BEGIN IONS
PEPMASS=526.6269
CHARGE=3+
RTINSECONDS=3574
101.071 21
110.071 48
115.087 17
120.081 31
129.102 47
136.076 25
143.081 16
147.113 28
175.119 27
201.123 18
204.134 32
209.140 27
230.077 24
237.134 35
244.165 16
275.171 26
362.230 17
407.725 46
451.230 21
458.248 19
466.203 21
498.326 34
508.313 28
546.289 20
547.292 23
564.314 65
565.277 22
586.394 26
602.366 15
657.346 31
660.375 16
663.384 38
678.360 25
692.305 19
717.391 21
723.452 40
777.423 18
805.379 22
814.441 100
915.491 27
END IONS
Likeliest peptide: HVVDIVTPDEVKAR - confident, 99%
PTMs: none
Calculated monoisotopic mass: 1576.8573 Da
Error: +1.0 ppm
Explained intensity: 44%
Cleavages seen: 8 of 13
Interpreted peaks: y1 +R 175.12 | y5 602.37 | y6 +D 717.39 | y7 +P 814.44 | y7²⁺ 407.73 | y8 +T 915.49 | y8²⁺ 458.25 | b2 +HV 237.13 | b4 +VD 451.23 | b5 +I 564.31 | b6 +V 663.38 | a2 209.14 | int VT 201.12 | Imm-H 110.07

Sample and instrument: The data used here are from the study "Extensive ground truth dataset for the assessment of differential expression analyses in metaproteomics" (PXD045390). Cleavage enzyme: trypsin. Measured on Orbitrap Exploris 480 (HCD).